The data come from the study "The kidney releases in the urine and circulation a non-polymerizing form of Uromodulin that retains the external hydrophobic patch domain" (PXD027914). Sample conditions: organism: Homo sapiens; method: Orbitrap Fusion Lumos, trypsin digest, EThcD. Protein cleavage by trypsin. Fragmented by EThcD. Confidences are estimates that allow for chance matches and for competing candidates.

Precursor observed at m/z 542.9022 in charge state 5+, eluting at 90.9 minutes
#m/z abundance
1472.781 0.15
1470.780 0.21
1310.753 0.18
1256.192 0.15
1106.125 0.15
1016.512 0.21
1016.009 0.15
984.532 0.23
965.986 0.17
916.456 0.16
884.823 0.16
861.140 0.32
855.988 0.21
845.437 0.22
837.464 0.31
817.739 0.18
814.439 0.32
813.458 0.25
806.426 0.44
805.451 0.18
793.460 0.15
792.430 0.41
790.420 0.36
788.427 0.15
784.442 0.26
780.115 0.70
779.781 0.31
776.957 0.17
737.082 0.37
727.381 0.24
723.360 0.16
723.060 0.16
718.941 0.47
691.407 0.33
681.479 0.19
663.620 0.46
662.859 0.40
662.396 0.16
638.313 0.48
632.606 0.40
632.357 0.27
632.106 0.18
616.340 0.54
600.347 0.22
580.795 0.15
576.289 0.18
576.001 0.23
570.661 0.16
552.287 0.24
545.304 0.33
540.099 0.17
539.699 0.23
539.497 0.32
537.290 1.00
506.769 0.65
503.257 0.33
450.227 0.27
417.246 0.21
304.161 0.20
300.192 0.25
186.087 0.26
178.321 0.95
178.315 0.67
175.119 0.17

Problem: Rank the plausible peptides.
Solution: NADGKLTADVTGDLTFHGVTKPILVK
Match confidence: 0.99

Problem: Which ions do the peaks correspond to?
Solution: 576.001 y16+++; 681.479 z6+; 662.396 z12++; 718.941 z13++ +L; 570.661 z16+++ +TGD; 737.082 z21+++; 779.781 z22+++ +K; 186.087 b2+ +NA; 503.257 c5+; 616.340 c6+ +L; 788.427 c8+ +TA; 552.287 c11++ +DVT; 580.795 c12++ +G; 638.313 c13++ +D; 1016.009 c20++; 790.420 c23+++ +KPI; 861.140 c25+++ +LV; 539.497 precursor-NH3^5; 539.699 precursor-NH3^5 isotope; 780.115 z22+++ isotope; 1016.512 c20++ isotope

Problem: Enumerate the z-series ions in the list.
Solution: z6, z12, z13, z16, z21 and z22.